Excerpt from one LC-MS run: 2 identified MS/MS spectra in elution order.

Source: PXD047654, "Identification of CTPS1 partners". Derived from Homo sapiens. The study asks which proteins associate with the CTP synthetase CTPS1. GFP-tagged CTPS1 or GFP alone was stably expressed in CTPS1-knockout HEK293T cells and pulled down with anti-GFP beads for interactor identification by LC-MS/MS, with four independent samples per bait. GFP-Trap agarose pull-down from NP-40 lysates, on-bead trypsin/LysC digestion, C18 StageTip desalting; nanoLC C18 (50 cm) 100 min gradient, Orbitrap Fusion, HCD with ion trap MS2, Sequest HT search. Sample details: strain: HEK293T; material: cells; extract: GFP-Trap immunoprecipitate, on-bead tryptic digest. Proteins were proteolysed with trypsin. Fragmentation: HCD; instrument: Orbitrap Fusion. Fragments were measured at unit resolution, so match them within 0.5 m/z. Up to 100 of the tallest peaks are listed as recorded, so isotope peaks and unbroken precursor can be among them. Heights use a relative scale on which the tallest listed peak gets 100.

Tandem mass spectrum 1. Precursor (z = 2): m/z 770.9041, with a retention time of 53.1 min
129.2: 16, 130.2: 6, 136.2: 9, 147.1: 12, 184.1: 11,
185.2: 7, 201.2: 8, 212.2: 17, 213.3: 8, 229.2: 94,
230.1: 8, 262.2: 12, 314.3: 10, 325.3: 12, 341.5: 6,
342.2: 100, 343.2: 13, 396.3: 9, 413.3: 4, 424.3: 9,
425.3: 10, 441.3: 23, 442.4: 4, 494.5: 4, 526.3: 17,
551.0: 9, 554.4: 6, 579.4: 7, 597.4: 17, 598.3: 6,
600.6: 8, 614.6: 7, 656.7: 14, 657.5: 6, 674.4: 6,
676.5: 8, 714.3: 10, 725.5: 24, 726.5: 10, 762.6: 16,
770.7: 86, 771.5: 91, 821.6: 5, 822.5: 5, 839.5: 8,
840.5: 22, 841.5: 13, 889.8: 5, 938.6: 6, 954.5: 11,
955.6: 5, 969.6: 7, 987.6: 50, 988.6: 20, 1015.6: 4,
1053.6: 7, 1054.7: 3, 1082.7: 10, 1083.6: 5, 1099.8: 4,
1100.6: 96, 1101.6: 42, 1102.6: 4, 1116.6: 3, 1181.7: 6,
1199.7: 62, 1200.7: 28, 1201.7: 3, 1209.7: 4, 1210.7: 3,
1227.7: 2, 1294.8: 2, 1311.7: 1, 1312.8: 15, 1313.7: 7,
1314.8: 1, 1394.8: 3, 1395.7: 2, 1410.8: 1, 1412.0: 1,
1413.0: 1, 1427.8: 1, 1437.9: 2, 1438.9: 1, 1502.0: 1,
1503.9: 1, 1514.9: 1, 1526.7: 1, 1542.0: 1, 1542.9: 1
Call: NNLVLFDKATYDK
Posterior probability: 0.99
Annotated peaks:
- y1, 147.1
- y2, 262.2
- y3, 425.3
- y4, 526.3
- y5, 597.4
- y6, 725.5
- y7, 840.5
- y8, 987.6
- y8++, 494.5
- y9, 1100.6
- y9++, 551.0
- y10, 1199.7
- y10++, 600.6
- y11, 1312.8
- y12++, 714.3
- b2, 229.2
- b3, 342.2
- b4, 441.3
- b5, 554.4
- b9, 1015.6
- b10, 1116.6
- b12, 1394.8
- y1-H2O, 129.2
- y5-H2O, 579.4
- y8-H2O, 969.6
- y9-H2O, 1082.7
- y10-H2O, 1181.7
- y11-H2O, 1294.8
- b2-NH3, 212.2
- b3-NH3, 325.3
- b4-NH3, 424.3
- a2, 201.2
- a3, 314.3
- a4, 413.3
- imm Y, 136.2
- b4 isotope, 442.4
- y5 isotope, 598.3
- y6 isotope, 726.5
- y7 isotope, 841.5
- y8 isotope, 988.6
- y9 isotope, 1101.6
- y10 isotope, 1200.7
- y11 isotope, 1313.7
- b12 isotope, 1395.7

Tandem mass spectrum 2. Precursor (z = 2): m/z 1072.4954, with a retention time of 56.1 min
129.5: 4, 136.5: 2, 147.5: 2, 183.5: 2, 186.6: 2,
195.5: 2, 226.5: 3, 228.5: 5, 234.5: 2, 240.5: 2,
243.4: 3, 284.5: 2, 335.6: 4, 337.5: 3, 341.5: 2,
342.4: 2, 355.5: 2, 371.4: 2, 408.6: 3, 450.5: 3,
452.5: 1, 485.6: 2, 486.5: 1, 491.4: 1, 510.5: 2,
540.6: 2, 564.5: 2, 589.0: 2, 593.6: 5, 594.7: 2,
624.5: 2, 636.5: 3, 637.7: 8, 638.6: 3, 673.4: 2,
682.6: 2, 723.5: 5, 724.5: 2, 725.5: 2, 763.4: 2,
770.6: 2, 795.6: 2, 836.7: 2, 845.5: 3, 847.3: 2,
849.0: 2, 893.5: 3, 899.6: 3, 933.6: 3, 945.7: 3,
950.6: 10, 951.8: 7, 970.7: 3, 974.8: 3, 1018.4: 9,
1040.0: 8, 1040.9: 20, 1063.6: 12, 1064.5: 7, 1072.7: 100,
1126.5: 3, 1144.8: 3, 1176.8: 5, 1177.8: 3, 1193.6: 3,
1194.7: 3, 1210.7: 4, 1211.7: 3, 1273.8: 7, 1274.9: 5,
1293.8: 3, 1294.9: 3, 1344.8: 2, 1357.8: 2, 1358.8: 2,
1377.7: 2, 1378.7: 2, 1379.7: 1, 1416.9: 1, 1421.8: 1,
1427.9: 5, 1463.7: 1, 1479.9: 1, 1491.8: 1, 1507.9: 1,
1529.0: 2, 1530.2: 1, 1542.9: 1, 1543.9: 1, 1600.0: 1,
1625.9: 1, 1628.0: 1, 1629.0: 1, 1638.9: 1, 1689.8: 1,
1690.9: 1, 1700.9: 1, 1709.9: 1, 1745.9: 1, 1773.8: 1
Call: NQQDDGKM[+15.9949]FIGGLSWDTSK picked at isotope +1
Posterior probability: 0.99
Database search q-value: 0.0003
Annotated peaks:
- y1, 147.5
- y2, 234.5
- y3, 335.6
- y4, 450.5
- y5, 636.5
- y6, 723.5
- y7, 836.7
- y8, 893.5
- y9, 950.6
- y11, 1210.7
- y12, 1357.8
- y14, 1542.9
- b2, 243.4
- b3, 371.4
- b8, 933.6
- b10, 1193.6
- b14, 1507.9
- a14, 1479.9
- y6 isotope, 724.5
- y9 isotope, 951.8
- b10 isotope, 1194.7
- y11 isotope, 1211.7
- y12 isotope, 1358.8
- y14 isotope, 1543.9